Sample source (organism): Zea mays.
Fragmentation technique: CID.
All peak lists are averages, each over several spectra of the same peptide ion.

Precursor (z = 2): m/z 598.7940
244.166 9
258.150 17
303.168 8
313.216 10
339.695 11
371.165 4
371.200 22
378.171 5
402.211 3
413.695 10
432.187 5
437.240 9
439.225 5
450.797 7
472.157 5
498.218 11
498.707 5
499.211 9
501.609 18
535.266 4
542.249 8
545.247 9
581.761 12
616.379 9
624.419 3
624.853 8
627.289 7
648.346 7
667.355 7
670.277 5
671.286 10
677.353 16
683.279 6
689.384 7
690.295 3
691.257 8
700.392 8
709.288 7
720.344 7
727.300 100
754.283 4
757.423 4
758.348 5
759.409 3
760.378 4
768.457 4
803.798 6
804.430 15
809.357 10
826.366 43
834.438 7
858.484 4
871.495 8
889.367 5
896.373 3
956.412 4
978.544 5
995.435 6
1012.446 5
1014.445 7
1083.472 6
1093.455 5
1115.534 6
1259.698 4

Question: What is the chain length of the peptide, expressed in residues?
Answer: 10 amino acid residues.

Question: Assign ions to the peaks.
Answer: 303.168 -> y(2) | 670.277 -> y(5) | 727.300 -> y(6) | 826.366 -> y(7) | 413.695 -> y(7)²⁺ | 1012.446 -> y(8) | 1083.472 -> y(9) | 542.249 -> y(9)²⁺ | 371.200 -> b(3) | 709.288 -> y(6)-H2O | 809.357 -> y(7)-NH3 | 995.435 -> y(8)-NH3 | 498.218 -> y(8)-NH3²⁺

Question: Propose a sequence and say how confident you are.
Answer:
#1 LAWVGDDHQR (0.99)

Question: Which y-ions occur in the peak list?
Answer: y2, y5, y6, y7, y8 and y9.

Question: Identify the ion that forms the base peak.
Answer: The identity of the m/z 727.300 peak is y(6): the last 6 residues (GDDHQR), charge 1+.

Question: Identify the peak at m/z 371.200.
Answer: The ion b(3) gives the peak at m/z 371.200; it corresponds to the first 3 residues (LAW), charge 1+.